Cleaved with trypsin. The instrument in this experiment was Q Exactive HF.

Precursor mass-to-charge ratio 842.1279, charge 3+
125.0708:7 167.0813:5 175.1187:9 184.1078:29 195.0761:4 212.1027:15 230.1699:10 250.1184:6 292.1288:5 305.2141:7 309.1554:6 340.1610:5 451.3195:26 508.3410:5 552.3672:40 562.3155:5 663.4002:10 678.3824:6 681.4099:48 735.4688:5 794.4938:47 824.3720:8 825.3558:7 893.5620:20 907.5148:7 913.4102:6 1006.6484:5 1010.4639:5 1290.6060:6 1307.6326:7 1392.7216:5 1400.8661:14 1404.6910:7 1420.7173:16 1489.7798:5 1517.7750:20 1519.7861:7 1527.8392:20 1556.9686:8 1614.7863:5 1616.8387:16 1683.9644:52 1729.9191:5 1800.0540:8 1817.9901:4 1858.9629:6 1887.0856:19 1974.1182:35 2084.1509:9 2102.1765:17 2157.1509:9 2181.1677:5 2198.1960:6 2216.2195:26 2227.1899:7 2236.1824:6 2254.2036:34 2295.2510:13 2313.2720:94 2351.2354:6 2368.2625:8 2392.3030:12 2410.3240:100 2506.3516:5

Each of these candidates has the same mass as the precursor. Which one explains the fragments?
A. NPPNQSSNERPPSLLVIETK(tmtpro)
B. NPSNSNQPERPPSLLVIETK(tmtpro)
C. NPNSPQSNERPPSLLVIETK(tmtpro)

Best fit: A

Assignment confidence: 0.99
What each peak is: y19 = 2410.32; y18 = 2313.27; y3 = 681.41; y4 = 794.49; y2 = 552.37; y15 = 1974.12; a2 = 184.11; y1 = 451.32; y17 = 2216.22; y5 = 893.56; y14 = 1887.09; y16 = 2102.18; b2 = 212.10; y10 = 1400.87; y18-H2O = 2295.25; y19-H2O = 2392.30; y3-H2O = 663.40; y16-H2O = 2084.15; y11 = 1556.97; y13 = 1800.05; intact tag = 305.21; b3 = 309.16; y17-H2O = 2198.20; b15-NH3 = 1614.79; int PNQ = 340.16; y6 = 1006.65; b3-NH3 = 292.13; b2-NH3 = 195.08